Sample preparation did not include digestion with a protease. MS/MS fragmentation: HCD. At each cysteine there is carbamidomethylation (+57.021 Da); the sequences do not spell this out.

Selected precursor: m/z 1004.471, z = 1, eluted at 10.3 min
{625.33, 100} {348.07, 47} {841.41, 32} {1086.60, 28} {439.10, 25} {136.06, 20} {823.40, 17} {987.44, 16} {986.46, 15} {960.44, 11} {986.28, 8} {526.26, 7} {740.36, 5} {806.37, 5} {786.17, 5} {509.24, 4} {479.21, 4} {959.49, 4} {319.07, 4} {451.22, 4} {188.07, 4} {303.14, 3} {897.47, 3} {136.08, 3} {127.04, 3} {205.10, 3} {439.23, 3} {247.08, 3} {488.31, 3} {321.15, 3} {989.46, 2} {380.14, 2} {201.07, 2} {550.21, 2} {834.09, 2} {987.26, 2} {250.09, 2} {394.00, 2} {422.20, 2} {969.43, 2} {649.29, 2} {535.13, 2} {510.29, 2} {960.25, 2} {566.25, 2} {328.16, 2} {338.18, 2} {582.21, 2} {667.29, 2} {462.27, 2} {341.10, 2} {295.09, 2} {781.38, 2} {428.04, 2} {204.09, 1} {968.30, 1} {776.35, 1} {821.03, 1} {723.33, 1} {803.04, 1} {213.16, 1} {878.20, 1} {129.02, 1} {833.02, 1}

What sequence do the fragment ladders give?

At charge 1+, a precursor m/z of 1004.471 gives a neutral mass of 1003.464 Da.

With water plus a proton (19.018) as the starting point, the y ladder from the C-terminus reads:
y2 338.18: +319.16 = maybe R + Y; order not shown
y3 439.23: +101.05 = T
y4 526.26: +87.03 = S
y5 625.33: +99.07 = V
y6 740.36: +115.03 = D
y7 841.41: +101.05 = T
Gap between the last y ion and the whole peptide (MH+): 163.06 = Y

b series, N-terminal end first, starting from the mass of a proton (1.007):
b? 380.14: +379.13 = a stretch that the mass alone does not identify
b? 479.21: +99.07 = V
b? 667.29: +188.08 = maybe G + M, or S + T; order not shown
b? 823.40: +156.11 = R
Delta (MH+ - H2O - last b): 163.06 = Y

The matched sequence, YTDVSTRY, has a theoretical mass of 1003.461 Da.

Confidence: 99%
Peak labels:
immonium Y 136.08
y2+ 338.18
b3+ 380.14
y3+ 439.23
a4+ 451.22
b4+ 479.21
y4-NH3+ 509.24
y4+ 526.26
y5+ 625.33
b6-H2O+ 649.29
b6+ 667.29
y6-NH3+ 723.33
y6+ 740.36
b7-NH3+ 806.37
b7+ 823.40
y7+ 841.41
precursor-H2O+ 986.46
precursor-NH3+ 987.44